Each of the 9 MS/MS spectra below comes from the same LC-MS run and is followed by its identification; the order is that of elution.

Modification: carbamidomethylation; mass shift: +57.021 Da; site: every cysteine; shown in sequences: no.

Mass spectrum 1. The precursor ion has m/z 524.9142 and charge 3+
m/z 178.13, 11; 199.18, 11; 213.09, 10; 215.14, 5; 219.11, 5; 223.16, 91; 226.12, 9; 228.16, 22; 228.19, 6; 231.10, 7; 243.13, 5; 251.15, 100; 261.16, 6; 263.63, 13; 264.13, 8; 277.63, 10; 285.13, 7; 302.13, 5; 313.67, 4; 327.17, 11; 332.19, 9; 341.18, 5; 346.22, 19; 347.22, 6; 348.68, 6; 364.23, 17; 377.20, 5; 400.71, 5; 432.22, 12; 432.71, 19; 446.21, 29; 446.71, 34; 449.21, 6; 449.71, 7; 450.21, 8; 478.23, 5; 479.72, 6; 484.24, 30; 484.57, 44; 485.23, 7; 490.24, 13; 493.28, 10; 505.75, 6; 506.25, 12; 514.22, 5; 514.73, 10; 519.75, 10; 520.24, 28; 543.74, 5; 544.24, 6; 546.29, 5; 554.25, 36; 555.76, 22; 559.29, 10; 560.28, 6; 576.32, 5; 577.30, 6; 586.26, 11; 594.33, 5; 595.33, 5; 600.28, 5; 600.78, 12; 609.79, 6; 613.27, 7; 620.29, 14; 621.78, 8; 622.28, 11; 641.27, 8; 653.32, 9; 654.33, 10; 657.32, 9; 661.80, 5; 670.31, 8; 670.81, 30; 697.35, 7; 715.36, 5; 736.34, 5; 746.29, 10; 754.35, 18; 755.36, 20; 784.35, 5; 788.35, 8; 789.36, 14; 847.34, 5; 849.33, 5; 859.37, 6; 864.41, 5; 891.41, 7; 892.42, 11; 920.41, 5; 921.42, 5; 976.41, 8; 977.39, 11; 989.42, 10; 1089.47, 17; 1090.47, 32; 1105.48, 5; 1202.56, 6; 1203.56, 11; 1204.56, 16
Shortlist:
* MREHVMNEVDANK | 90%
Marked peaks:
261.16,y2
332.19,y3
546.29,y5
789.36,y7
920.41,y8
554.25,b4
277.63,b4^2
653.32,b5
327.17,b5^2
784.35,b6
449.71,b7^2
514.22,b8^2
657.32,y6-H2O
921.42,y8 iso1

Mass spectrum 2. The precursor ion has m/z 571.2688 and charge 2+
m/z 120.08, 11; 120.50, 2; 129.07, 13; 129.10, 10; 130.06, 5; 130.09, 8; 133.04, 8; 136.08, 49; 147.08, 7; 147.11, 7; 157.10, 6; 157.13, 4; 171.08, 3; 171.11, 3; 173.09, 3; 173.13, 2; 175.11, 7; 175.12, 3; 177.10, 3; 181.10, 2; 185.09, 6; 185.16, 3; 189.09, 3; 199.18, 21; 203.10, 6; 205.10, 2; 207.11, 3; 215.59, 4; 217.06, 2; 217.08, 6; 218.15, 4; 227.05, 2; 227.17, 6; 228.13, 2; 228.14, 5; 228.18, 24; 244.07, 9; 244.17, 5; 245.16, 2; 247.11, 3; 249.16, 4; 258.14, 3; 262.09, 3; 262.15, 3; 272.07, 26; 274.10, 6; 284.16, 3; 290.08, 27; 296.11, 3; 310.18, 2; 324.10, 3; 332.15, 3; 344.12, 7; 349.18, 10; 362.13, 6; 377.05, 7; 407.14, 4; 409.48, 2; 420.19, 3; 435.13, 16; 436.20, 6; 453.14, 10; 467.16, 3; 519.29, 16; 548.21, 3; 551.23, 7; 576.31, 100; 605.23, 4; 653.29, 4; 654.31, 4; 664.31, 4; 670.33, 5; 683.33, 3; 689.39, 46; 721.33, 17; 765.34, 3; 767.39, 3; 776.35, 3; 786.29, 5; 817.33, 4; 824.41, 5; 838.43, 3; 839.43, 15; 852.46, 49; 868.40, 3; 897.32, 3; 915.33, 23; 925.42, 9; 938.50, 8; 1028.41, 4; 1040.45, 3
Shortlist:
* ECYLGGISSR | 99%
Marked peaks:
262.15,y2
349.18,y3
519.29,y5
576.31,y6
689.39,y7
852.46,y8
290.08,b2
453.14,b3
332.15,y3-NH3
272.07,b2-H2O
435.13,b3-H2O
262.09,a2
171.11,int LG
228.13,int LGG
258.14,int GIS
296.11,int CY-CO
324.10,int CY
133.04,imm. C(cam)
136.08,imm. Y

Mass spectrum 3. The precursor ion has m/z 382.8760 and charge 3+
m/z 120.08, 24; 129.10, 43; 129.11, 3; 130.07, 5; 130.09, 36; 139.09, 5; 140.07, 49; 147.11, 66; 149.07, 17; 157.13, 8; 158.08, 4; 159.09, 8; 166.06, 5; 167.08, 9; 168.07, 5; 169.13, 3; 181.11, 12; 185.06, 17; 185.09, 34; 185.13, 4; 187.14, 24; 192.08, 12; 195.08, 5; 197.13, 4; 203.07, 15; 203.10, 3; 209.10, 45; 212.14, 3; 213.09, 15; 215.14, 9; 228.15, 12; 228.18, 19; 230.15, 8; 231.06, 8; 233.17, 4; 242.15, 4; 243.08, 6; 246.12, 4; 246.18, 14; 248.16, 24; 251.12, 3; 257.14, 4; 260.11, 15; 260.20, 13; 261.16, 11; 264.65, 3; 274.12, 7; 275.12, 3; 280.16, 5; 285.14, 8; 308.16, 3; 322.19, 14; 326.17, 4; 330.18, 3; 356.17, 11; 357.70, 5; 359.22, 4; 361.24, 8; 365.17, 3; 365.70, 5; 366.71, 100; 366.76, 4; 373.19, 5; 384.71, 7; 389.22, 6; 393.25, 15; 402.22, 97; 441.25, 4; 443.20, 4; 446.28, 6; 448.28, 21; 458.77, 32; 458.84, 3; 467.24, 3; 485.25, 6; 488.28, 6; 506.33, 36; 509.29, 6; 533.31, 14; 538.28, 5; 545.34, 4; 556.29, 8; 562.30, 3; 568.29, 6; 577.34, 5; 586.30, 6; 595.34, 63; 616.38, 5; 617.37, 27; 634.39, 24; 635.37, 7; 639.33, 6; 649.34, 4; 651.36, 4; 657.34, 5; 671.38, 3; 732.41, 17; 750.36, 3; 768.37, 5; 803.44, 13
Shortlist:
* ETLAHFSLTK | 99%
Marked peaks:
147.11,y1
248.16,y2
361.24,y3
448.28,y4
595.34,y5
732.41,y6
366.71,y6^2
803.44,y7
402.22,y7^2
458.77,y8^2
509.29,y9^2
129.10,y1-H2O
130.09,y1-NH3
230.15,y2-H2O
577.34,y5-H2O
357.70,y6-H2O^2
213.09,b2-H2O
326.17,b3-H2O
768.37,b7-H2O
203.10,a2
181.11,int AH-CO
187.14,int TL-CO
197.13,int TL-H2O
209.10,int AH
215.14,int TL
257.14,int HF-CO
285.14,int HF
322.19,int LAH
356.17,int AHF
443.20,int AHFS
485.25,int HFSL
120.08,imm. F

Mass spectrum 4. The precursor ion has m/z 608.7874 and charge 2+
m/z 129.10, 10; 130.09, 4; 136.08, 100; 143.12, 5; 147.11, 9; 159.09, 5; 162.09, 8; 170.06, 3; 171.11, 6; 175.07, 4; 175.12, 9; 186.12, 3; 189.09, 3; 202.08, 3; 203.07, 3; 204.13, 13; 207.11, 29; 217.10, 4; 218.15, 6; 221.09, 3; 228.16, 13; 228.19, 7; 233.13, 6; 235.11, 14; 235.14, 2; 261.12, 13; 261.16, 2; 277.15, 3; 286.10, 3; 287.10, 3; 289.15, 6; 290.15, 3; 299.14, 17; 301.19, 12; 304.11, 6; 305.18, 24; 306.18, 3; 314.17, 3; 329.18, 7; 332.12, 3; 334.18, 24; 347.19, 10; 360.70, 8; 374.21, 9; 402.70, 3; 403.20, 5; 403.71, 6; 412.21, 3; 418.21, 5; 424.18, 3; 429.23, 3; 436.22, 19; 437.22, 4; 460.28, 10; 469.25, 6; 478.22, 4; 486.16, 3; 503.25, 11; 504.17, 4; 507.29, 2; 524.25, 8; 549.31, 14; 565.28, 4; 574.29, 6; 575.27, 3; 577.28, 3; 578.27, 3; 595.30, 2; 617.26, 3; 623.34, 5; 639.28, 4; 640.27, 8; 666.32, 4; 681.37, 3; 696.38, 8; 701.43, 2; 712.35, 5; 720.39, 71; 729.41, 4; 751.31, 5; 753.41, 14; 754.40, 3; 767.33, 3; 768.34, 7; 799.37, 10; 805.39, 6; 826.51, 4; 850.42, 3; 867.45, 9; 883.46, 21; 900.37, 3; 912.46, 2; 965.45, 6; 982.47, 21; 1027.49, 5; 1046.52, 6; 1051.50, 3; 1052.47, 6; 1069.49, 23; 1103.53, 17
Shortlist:
* FSDNGFLMTGK | 99%
Marked peaks:
147.11,y1
204.13,y2
305.18,y3
436.22,y4
549.31,y5
696.38,y6
753.41,y7
867.45,y8
982.47,y9
1069.49,y10
235.11,b2
129.10,y1-H2O
130.09,y1-NH3
186.12,y2-H2O
418.21,y4-H2O
850.42,y8-NH3
965.45,y9-NH3
1051.50,y10-H2O
1052.47,y10-NH3
217.10,b2-H2O
332.12,b3-H2O
504.17,b5-NH3
207.11,a2
287.10,int DNG
403.20,int LMTG

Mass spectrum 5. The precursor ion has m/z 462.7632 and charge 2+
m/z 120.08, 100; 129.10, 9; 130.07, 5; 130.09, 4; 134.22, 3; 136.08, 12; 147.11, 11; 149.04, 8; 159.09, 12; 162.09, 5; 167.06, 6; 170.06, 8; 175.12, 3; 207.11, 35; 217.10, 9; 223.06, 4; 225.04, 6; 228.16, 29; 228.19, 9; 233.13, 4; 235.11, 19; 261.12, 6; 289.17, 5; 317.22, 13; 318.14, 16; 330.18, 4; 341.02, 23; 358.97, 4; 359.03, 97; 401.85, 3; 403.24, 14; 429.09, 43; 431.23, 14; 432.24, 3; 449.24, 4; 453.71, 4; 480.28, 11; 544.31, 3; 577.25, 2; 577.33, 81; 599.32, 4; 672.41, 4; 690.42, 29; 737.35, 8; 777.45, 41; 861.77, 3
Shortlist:
* FSLPYGIK | 99%
Marked peaks:
147.11,y1
317.22,y3
480.28,y4
577.33,y5
289.17,y5^2
690.42,y6
777.45,y7
235.11,b2
129.10,y1-H2O
130.09,y1-NH3
217.10,b2-H2O
330.18,b3-H2O
207.11,a2
233.13,int PY-CO
261.12,int PY
318.14,int PYG
431.23,int LPYG
120.08,imm. F
136.08,imm. Y

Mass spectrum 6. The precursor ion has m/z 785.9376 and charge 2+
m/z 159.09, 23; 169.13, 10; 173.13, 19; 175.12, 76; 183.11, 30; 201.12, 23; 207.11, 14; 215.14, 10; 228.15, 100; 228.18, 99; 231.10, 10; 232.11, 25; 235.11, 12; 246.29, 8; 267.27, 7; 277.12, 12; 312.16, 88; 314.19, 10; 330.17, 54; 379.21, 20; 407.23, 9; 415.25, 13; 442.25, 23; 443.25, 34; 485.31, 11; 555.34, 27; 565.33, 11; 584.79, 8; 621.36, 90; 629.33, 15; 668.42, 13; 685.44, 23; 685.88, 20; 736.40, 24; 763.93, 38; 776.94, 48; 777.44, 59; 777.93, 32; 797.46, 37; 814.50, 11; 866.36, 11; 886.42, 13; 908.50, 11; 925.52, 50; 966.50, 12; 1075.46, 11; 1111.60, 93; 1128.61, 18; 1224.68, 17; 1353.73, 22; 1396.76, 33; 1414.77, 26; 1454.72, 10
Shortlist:
* VTEIWQELLQRR | 99%
Marked peaks:
175.12,y1
685.44,y5
814.50,y6
1128.61,y8
621.36,y9^2
685.88,y10^2
736.40,y11^2
201.12,b2
330.17,b3
443.25,b4
629.33,b5
886.42,b7
1396.76,b11
314.19,y2-NH3
442.25,y3-NH3
555.34,y4-NH3
668.42,y5-NH3
797.46,y6-NH3
925.52,y7-NH3
1111.60,y8-NH3
1224.68,y9-NH3
1353.73,y10-NH3
183.11,b2-H2O
312.16,b3-H2O
173.13,a2
415.25,a4
776.94,precursor-H2O^2
777.44,precursor-NH3^2
231.10,int TE
159.09,imm. W

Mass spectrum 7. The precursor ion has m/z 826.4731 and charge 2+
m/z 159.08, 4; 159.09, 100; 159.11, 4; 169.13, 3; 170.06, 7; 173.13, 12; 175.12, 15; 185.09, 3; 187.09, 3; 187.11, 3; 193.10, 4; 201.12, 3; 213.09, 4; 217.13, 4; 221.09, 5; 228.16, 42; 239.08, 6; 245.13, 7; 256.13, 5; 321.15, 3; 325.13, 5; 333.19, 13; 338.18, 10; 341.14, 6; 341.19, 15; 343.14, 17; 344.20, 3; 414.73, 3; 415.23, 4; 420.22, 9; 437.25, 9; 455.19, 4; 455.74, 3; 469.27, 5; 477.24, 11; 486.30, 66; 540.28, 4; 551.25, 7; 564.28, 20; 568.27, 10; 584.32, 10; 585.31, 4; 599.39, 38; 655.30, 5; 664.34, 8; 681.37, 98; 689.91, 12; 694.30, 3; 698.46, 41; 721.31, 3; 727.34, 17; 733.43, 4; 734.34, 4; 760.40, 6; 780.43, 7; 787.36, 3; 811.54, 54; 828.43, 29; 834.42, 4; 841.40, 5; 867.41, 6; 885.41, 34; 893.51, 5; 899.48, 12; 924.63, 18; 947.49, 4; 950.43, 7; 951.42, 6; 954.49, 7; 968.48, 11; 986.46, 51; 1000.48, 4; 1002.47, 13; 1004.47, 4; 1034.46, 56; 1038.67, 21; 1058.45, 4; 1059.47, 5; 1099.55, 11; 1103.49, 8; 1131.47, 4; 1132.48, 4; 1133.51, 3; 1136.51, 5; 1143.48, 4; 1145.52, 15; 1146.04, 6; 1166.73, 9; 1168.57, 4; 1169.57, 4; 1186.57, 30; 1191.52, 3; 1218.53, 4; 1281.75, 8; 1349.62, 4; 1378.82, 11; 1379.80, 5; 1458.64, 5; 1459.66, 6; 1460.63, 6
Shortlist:
* VSSPDQNLLVIPITR | 99%
Marked peaks:
175.12,y1
486.30,y4
599.39,y5
698.46,y6
811.54,y7
924.63,y8
1038.67,y9
1166.73,y10
1281.75,y11
1378.82,y12
689.91,y12^2
733.43,y13^2
187.11,b2
841.40,b8
954.49,b9
469.27,y4-NH3
256.13,b3-H2O
341.14,int PDQ
455.19,int PDQN
568.27,int PDQNL

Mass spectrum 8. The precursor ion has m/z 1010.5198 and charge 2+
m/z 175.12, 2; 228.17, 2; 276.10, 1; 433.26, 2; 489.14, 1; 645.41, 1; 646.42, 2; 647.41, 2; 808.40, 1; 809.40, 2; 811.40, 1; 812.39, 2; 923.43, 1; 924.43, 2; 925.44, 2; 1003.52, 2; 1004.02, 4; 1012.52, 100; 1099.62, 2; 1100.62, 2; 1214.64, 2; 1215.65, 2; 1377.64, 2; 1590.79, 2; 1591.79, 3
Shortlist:
* YLRPYDDISHDLMLLR | 90%
Marked peaks:
175.12,y1
645.41,y5
433.26,b3
808.40,b6
923.43,b7

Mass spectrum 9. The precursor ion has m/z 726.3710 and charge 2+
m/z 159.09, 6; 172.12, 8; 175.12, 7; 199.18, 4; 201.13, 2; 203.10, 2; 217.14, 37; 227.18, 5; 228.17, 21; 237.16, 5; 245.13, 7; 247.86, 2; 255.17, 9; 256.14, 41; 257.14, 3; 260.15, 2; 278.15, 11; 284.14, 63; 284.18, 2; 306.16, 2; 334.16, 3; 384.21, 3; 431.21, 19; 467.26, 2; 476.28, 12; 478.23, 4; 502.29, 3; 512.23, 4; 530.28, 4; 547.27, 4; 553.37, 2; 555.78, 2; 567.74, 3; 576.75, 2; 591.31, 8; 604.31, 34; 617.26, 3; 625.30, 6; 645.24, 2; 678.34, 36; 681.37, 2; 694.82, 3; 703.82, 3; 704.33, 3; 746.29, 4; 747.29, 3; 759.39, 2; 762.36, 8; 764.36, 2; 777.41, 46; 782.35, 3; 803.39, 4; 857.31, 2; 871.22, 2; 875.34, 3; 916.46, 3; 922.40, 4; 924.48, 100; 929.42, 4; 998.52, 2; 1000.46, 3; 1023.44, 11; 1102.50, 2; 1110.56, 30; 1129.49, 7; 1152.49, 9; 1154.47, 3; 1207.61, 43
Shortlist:
* MIPWFVSDTTVR | 99%
Marked peaks:
175.12,y1
476.28,y4
591.31,y5
678.34,y6
777.41,y7
924.48,y8
1110.56,y9
555.78,y9^2
1207.61,y10
604.31,y10^2
245.13,b2
547.27,y9-NH3^2
217.14,a2
201.13,int TV
203.10,int TT
256.14,int PW-CO
284.14,int PW
306.16,int WF-CO
334.16,int WF
431.21,int PWF
530.28,int PWFV
159.09,imm. W

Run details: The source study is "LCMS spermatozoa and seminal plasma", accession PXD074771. The sample material stems from Equus caballus. Recorded for this sample: material: spermatozoa (semen pellet). The proteins underwent trypsin digestion. The instrument was Q Exactive HF, and the fragmentation method was HCD.